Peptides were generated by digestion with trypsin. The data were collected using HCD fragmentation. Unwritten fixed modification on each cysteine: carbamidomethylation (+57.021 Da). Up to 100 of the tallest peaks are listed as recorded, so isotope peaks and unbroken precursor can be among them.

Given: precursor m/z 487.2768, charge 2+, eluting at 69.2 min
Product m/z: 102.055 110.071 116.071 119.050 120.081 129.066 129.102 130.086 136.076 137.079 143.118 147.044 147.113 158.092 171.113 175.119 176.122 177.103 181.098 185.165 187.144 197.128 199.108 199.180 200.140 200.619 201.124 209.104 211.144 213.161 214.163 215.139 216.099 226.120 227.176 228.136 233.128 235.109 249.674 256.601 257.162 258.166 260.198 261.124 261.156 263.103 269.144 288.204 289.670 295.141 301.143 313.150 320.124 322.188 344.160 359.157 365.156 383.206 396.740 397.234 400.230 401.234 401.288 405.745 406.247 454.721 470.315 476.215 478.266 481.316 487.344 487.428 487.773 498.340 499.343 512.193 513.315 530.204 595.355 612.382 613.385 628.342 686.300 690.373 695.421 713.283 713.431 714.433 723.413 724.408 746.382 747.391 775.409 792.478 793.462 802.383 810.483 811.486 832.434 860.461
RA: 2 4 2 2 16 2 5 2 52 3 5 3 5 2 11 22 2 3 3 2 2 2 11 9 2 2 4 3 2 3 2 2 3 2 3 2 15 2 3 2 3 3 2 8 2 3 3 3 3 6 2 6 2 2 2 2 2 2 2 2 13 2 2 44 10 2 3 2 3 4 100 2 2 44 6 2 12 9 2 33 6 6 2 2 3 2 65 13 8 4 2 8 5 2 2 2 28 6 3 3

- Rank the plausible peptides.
  1. YPTNPLIR: 0.99

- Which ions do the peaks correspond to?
  y1 +R 175.12, y2 +I 288.20, y3 +L 401.29, y4 +P 498.34, y4(2+) 249.67, y5 +N 612.38, y6 +T 713.43, y7 +P 810.48, y7(2+) 405.75, b2 +YP 261.12, b4 +TN 476.22, y1-17 158.09, y4-17 481.32, y5-17 595.36, y6-18 695.42, y7-18 792.48, y7-17 793.46, y7-18(2+) 396.74, y7-17(2+) 397.23, b3-18 344.16, a2 233.13, int(PT-28) 171.11, int(PT-18) 181.10, int(PT) 199.11, int(LI-28) 199.18, int(PL) 211.14, int(TN) 216.10, int(LI) 227.18, int(PTN-18) 295.14, int(PTN) 313.15, imm(Y) 136.08, imm(Y) 13C 137.08, y1 13C 176.12, y7(2+) 13C 406.25, y4 13C 499.34, y5 13C 613.39, y6 13C 714.43, y7 13C 811.49

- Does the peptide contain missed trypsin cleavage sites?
  None were missed.

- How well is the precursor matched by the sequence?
  The error is -0.2 ppm, given a calculated m/z of 487.2769.

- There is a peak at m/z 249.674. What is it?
  m/z 249.674 represents y4(2+), namely the last 4 residues (PLIR), charge 2+.

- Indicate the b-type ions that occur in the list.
  b2 and b4.